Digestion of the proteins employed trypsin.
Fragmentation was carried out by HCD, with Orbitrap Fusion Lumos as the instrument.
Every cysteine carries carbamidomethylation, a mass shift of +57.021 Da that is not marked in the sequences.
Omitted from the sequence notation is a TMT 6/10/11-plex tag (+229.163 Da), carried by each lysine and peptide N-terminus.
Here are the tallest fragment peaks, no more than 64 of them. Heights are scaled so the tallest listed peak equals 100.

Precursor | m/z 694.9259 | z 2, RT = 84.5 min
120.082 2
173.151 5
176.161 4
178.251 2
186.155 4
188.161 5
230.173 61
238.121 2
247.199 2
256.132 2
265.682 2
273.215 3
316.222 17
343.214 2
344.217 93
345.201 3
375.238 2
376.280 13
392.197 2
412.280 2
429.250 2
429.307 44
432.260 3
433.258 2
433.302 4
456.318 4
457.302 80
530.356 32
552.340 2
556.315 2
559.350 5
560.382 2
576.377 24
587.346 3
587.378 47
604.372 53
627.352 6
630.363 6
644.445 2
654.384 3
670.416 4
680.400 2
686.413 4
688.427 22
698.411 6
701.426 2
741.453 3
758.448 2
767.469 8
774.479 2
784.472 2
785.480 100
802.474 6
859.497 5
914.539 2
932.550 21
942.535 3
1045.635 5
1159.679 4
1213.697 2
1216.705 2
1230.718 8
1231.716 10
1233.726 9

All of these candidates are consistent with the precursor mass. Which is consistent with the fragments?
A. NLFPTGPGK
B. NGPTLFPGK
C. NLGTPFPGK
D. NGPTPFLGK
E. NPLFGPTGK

Answer: A (NLFPTGPGK). Number of matched b and y ions: 14 for A, 6 for B, 9 for C, 4 for D and 7 for E.

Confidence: high, 99%
Fragment ions:
376.280 → y1
433.302 → y2
530.356 → y3
587.378 → y4
688.427 → y5
785.480 → y6
932.550 → y7
1045.635 → y8
344.217 → b1
457.302 → b2
604.372 → b3
701.426 → b4
802.474 → b5
859.497 → b6
670.416 → y5-H2O
767.469 → y6-H2O
914.539 → y7-H2O
587.346 → b3-NH3
316.222 → a1
429.307 → a2
576.377 → a3
774.479 → a5
686.413 → prec-NH3^2
238.121 → int PTG-H2O
256.132 → int PTG
120.082 → Imm-F
230.173 → cleaved tag